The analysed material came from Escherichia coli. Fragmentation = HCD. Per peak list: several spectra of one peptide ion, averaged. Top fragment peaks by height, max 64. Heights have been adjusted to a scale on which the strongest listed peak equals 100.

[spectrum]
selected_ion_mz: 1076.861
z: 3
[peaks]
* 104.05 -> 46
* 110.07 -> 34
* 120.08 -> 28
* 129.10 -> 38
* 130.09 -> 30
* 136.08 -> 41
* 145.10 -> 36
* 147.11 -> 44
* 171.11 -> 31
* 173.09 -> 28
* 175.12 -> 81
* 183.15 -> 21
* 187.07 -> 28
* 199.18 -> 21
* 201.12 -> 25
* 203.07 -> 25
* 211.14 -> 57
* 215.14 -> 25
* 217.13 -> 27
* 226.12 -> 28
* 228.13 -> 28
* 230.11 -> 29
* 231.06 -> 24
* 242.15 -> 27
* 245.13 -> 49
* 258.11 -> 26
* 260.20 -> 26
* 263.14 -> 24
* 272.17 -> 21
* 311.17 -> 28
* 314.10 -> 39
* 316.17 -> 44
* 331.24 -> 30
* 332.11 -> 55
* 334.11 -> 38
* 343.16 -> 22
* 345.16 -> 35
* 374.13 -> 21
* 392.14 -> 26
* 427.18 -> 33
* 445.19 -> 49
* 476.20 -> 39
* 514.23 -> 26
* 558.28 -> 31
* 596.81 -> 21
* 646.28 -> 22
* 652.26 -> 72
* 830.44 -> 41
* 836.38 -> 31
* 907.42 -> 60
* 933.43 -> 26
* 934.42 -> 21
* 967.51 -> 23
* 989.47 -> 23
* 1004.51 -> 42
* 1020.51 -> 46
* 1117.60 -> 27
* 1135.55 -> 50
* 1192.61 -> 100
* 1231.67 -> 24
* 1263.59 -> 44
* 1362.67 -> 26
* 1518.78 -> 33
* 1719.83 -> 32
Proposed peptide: DDTILVSIM[Oxidation]HVNNEIGVVQDIAAIGEMC[Carbamidomethyl]R
Certainty: 0.99
Elemental formula: C135H226N38O47S3 | Explained intensity: 39% | Taxon: Escherichia coli | Order not shown by the fragments: V6-M9, H10-I15, G16-V17, A23-I24, G25-C28
Peaks accounted for: imm(M) = 104.05, imm(H) = 110.07, y1 = 175.12, a2 = 203.07, b2 = 231.06, int AIG = 242.15, b3-18 = 314.10, b3 = 332.11, int VQD = 343.16, b4-18 = 427.18, b4 = 445.19, b5 = 558.28, y5 = 652.26, y7 = 836.38, y8 = 907.42, b9 = 1004.51, y9 = 1020.51, y10 = 1135.55, y11 = 1263.59, y12 = 1362.67, y14 = 1518.78